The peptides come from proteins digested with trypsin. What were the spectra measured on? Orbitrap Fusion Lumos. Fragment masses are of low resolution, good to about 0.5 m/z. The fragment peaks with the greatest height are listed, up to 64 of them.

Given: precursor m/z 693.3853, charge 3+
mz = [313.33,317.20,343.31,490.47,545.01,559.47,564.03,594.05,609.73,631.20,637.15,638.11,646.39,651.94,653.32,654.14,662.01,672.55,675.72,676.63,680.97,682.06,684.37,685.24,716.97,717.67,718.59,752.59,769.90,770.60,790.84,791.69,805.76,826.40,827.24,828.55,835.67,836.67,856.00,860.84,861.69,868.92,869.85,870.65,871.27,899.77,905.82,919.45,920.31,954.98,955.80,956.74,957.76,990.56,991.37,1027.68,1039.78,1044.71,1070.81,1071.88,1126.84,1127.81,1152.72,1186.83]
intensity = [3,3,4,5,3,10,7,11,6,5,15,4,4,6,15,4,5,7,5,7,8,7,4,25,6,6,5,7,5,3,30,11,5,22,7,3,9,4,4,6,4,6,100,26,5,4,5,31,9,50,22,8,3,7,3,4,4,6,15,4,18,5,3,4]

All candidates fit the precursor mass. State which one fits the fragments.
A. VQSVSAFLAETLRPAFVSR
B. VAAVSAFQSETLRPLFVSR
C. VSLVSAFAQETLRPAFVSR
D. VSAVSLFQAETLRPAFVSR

Answer: B, VAAVSAFQSETLRPLFVSR.

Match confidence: 99%
Fragment ions: y11++ at 653.32, y12++ +Q at 716.97, y13++ +F at 790.84, y14++ +A at 826.40, y15++ +S at 869.85, y16++ +V at 919.45, y17++ +A at 954.98, y17+++ at 637.15, b7 at 646.39, b10 +QSE at 990.56, b13++ +TLR at 680.97, y3-H2O at 343.31, b12-H2O++ at 594.05, b10 iso1 at 991.37